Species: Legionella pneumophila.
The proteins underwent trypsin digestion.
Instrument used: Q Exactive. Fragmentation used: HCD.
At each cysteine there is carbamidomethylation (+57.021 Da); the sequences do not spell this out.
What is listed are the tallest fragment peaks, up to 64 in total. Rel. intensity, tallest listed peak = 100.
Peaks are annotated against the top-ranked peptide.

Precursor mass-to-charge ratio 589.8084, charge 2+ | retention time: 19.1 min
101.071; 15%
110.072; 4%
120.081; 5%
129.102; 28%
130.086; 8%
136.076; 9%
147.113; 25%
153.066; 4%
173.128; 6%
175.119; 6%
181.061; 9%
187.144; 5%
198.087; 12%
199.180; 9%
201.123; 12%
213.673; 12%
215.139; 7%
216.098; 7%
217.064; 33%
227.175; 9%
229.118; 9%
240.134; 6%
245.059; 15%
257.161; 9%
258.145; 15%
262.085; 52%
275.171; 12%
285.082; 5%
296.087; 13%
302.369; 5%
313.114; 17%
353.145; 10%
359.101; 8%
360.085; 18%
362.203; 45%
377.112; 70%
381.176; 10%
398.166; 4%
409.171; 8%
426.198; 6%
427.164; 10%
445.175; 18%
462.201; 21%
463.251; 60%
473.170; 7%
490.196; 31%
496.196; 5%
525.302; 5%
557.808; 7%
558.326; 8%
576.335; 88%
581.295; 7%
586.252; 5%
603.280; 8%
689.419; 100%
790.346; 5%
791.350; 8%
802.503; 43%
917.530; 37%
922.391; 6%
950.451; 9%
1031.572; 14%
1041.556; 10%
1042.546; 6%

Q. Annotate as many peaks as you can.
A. 101.071 Imm-Q, 129.102 y1-H2O, 130.086 y1-NH3, 147.113 y1, 187.144 int(LT-CO), 198.087 b2-CH4SO, 199.180 int(II-CO), 201.123 int(DI-CO), 215.139 int(LT), 216.098 int(SQ), 227.175 int(II), 229.118 int(DI), 245.059 b2-NH3, 257.161 y2-H2O, 258.145 y2-NH3, 262.085 b2, 275.171 y2, 313.114 b3-CH4SO, 359.101 b3-H2O, 360.085 b3-NH3, 362.203 y3, 377.112 b3, 426.198 b4-CH4SO, 462.201 a4, 463.251 y4, 473.170 b4-NH3, 490.196 b4, 557.808 p-CH4SO²⁺, 558.326 y5-H2O, 576.335 y5, 581.295 p-NH3²⁺, 586.252 b5-NH3, 603.280 b5, 689.419 y6, 802.503 y7, 917.530 y8, 1031.572 y9

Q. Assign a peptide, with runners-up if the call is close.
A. M[+15.9949]NDIILTSQK
Reliability: near certain
Also possible: none

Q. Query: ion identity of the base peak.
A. m/z 689.419 is identified as y6, representing the last 6 residues (ILTSQK), charge 1+.

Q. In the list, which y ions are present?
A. y1, y2, y3, y4, y5, y6, y7, y8 and y9.